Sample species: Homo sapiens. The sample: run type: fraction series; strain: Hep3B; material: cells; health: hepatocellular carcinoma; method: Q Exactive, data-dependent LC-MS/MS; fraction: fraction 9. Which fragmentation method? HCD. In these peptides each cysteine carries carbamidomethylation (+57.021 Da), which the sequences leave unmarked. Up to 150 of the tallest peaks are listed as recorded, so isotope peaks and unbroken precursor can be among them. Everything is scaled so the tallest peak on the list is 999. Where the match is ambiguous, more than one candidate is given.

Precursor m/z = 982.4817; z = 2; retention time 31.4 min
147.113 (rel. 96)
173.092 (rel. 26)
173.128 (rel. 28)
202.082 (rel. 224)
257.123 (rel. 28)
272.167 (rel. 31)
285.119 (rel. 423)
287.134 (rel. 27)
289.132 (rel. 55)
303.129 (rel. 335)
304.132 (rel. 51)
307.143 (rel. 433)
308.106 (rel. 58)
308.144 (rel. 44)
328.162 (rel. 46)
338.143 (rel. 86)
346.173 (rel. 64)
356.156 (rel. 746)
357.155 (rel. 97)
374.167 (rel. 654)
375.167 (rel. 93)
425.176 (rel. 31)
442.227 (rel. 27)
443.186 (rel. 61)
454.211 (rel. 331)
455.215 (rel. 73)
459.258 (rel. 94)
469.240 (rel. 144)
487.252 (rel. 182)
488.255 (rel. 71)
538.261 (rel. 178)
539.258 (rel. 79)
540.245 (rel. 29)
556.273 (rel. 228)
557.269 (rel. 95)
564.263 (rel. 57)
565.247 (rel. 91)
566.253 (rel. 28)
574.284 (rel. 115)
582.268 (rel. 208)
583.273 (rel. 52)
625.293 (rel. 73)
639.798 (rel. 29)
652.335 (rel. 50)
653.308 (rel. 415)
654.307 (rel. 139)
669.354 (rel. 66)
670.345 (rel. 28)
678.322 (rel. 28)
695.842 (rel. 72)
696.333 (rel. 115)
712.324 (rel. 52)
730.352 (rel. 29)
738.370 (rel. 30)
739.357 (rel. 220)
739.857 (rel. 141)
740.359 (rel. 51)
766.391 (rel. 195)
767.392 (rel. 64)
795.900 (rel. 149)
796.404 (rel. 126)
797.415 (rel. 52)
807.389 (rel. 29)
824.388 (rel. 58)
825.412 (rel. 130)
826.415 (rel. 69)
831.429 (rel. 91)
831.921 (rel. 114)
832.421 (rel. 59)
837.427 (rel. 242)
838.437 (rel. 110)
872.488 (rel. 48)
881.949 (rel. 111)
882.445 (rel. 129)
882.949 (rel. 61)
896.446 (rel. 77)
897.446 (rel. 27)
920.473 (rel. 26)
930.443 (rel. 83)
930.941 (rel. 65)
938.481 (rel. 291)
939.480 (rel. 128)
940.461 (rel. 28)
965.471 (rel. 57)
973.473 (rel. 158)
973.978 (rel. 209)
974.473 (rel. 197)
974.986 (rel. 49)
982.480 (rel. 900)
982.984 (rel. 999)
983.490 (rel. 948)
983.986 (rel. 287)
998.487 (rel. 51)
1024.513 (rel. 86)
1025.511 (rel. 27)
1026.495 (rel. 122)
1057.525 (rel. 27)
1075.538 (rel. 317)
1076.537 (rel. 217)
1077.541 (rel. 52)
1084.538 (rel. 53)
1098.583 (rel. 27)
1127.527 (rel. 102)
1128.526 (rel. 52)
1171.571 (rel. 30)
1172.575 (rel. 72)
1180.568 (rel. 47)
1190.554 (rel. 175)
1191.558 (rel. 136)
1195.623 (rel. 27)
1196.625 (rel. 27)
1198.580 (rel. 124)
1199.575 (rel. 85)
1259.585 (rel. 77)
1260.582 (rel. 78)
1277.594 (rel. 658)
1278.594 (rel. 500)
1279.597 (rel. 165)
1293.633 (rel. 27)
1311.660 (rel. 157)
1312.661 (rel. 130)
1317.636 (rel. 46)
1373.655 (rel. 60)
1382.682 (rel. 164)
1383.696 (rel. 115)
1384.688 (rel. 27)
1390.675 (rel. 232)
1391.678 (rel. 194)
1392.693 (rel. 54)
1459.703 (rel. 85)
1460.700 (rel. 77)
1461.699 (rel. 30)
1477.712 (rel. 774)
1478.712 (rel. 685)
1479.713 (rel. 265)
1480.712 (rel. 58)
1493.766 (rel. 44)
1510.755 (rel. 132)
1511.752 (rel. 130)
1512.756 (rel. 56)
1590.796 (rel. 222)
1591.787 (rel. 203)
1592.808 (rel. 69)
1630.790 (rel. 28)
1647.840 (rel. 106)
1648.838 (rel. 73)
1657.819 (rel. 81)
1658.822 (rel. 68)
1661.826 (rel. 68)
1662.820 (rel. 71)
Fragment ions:
  147.113 y1
  173.092 int. TA
  202.082 b2
  285.119 b3-H2O
  287.134 int. NTA
  289.132 y2-H2O
  303.129 b3
  304.132 b3 13C
  307.143 y2
  308.106 int. FC
  308.144 y2 13C
  346.173 a4
  356.156 b4-H2O
  374.167 b4
  375.167 b4 13C
  425.176 int. DHTA
  454.211 y3
  455.215 y3 13C
  459.258 a5
  469.240 b5-H2O
  487.252 b5
  488.255 b5 13C
  556.273 b6-H2O
  564.263 b11 2+
  565.247 y4-NH3
  566.253 y4-NH3 13C
  574.284 b6
  582.268 y4
  583.273 y4 13C
  653.308 y5
  654.307 y5 13C
  669.354 b7-H2O
  670.345 b7-NH3
  695.842 y12 2+
  730.352 y13-H2O 2+
  739.357 y13 2+
  739.857 y13 2+ 13C
  740.359 y13 2+ 13C2
  766.391 y6
  767.392 y6 13C
  795.900 y14 2+
  796.404 y14 2+ 13C
  831.429 y15 2+
  837.427 y7
  838.437 y7 13C
  881.949 y16 2+
  882.445 y16 2+ 13C
  882.949 y16 2+ 13C2
  920.473 y8-H2O
  930.443 y17-NH3 2+
  930.941 y17-NH3 2+ 13C
  938.481 y8
  939.480 y8 13C
  973.473 prec-H2O 2+
  973.978 prec-NH3 2+
  974.473 prec-NH3 2+ 13C
  982.480 prec 2+
  982.984 prec 2+ 13C
  983.490 prec 2+ 13C2
  983.986 prec 2+ 13C3
  998.487 a10
  1026.495 b10
  1057.525 y9-H2O
  1075.538 y9
  1076.537 y9 13C
  1077.541 y9 13C2
  1127.527 b11
  1128.526 b11 13C
  1180.568 b12-H2O
  1190.554 y10
  1191.558 y10 13C
  1198.580 b12
  1199.575 b12 13C
  1259.585 y11-H2O
  1260.582 y11-NH3
  1277.594 y11
  1278.594 y11 13C
  1279.597 y11 13C2
  1293.633 b13-H2O
  1311.660 b13
  1312.661 b13 13C
  1373.655 y12-NH3
  1382.682 b14
  1383.696 b14 13C
  1384.688 b14 13C2
  1390.675 y12
  1391.678 y12 13C
  1392.693 y12 13C2
  1459.703 y13-H2O
  1460.700 y13-H2O 13C
  1461.699 y13-H2O 13C2
  1477.712 y13
  1478.712 y13 13C
  1479.713 y13 13C2
  1480.712 y13 13C3
  1510.755 b15
  1511.752 b15 13C
  1512.756 b15 13C2
  1590.796 y14
  1591.787 y14 13C
  1657.819 b16
  1658.822 b16 13C
  1661.826 y15
  1662.820 y15 13C
Possible identities:
1. SNTAISISDHTALAQFCK (confidence 0.99)
Mods: only the fixed ones; Chemical formula: C83H134N24O29S; Calculated monoisotopic mass: 1962.9469 Da; Protein: Trifunctional purine biosynthetic protein adenosine-3 (GART, P22102); Location: 46-63; Order not fixed by the main ion series: S1-N2